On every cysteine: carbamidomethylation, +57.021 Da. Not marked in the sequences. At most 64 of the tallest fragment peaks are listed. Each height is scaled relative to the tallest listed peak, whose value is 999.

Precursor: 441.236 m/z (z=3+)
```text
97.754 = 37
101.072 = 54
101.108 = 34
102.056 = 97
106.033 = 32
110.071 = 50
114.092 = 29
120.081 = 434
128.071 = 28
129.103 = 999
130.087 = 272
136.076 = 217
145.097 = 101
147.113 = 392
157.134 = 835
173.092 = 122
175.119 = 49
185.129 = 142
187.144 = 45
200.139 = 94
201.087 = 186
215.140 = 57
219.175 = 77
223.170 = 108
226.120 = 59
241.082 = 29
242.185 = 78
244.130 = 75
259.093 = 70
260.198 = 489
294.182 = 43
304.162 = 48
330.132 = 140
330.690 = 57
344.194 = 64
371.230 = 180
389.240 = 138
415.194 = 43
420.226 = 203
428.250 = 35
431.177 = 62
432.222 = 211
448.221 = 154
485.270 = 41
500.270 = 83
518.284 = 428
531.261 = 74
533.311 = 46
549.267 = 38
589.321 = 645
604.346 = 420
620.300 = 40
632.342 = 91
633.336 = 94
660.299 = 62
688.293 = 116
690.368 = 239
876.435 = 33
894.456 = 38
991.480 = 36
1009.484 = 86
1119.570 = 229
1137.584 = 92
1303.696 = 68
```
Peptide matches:
* AIKDGFTAEELK | 0.60
* ALKDGFTAEELK | 0.35
I/L variants: identical fragment masses.
Interpreted peaks, assuming the first: imm(K) (101.108); imm(E) (102.056); imm(F) (120.081); y(1)-H2O (129.103); y(1)-NH3 (130.087); TA-CO internal (145.097); y(1) (147.113); a(2) (157.134); TA internal (173.092); b(2) (185.129); AE internal (201.087); EE-H2O internal (241.082); y(2)-H2O (242.185); KD internal (244.130); EE internal (259.093); y(2) (260.198); AEE internal (330.132); y(3)-H2O (371.230); y(3) (389.240); b(4) (428.250); TAEE internal (431.177); KDGF internal (448.221); b(5) (485.270); y(4)-H2O (500.270); y(4) (518.284); y(5) (589.321); a(6) (604.346); b(6) (632.342); y(6) (690.368); y(8) (894.456); y(9)-H2O (991.480); y(9) (1009.484); y(10)-H2O (1119.570); y(10) (1137.584)

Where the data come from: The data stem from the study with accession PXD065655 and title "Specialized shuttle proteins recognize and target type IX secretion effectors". Biological source: Flavobacterium johnsoniae. The sample: strain: CJ1827 (streptomycin-resistant derivative of ATCC 17061); material: cell lysate; medium: Casitone Yeast Extract (CYE); extract: anti-GFP co-immunoprecipitation after DSSO cross-linking. The digestion used trypsin. The spectra were recorded on Q Exactive Plus. Where isotope peaks gave a fragment's charge, it was converted to its singly charged m/z.